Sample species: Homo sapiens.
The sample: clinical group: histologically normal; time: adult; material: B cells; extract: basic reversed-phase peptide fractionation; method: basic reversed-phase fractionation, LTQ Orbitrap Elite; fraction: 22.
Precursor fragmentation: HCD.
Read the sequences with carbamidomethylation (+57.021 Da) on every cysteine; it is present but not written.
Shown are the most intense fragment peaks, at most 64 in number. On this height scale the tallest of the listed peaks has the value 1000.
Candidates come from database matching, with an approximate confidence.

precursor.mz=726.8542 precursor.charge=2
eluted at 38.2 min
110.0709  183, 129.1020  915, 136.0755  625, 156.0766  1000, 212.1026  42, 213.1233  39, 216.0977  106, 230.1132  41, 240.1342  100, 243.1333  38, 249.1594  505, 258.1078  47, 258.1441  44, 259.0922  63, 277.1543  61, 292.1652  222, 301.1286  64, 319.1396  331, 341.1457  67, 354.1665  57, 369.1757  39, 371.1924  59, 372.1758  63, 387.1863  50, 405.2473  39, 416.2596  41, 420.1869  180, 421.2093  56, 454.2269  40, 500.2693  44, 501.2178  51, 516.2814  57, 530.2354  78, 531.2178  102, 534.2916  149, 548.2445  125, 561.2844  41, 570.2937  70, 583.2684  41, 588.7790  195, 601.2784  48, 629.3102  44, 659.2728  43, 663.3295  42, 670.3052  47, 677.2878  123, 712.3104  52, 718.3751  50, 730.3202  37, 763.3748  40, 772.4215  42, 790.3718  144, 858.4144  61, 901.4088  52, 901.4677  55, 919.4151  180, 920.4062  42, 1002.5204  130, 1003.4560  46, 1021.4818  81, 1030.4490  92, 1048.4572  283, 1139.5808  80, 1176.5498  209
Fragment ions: 156.0766 [y1 +H], 319.1396 [y2 +Y], 420.1869 [y3 +T], 548.2445 [y4 +Q], 677.2878 [y5 +E], 790.3718 [y6 +L], 919.4151 [y7 +E], 1048.4572 [y8 +E], 1176.5498 [y9 +K], 588.7790 [y9²⁺], 670.3052 [y10²⁺ +Y], 277.1543 [b2 +LY], 405.2473 [b3 +K], 534.2916 [b4 +E], 663.3295 [b5 +E], 301.1286 [y2-H2O], 530.2354 [y4-H2O], 531.2178 [y4-NH3], 659.2728 [y5-H2O], 901.4088 [y7-H2O], 1030.4490 [y8-H2O], 516.2814 [b4-H2O], 249.1594 [a2], 212.1026 [internal-QT-H2O], 230.1132 [internal-QT], 240.1342 [internal-KE-H2O], 243.1333 [internal-EL], 258.1078 [internal-EQ], 258.1441 [internal-KE], 259.0922 [internal-EE], 292.1652 [internal-YK], 354.1665 [internal-EEL-H2O], 369.1757 [internal-KEE-H2O], 371.1924 [internal-LEQ], 372.1758 [internal-EEL], 387.1863 [internal-KEE], 421.2093 [internal-YKE], 500.2693 [internal-KEEL], 501.2178 [internal-EELE], 110.0709 [H immonium], 136.0755 [Y immonium]
Match: LYKEELEQTYH (99%)
Modified residues: none; Precursor error: +0.4 ppm; Matched intensity: 73%; Backbone bonds with an ion: 10 of 10; Source protein: Lamin-B1 (LMNB1, P20700); Protein positions: 259-269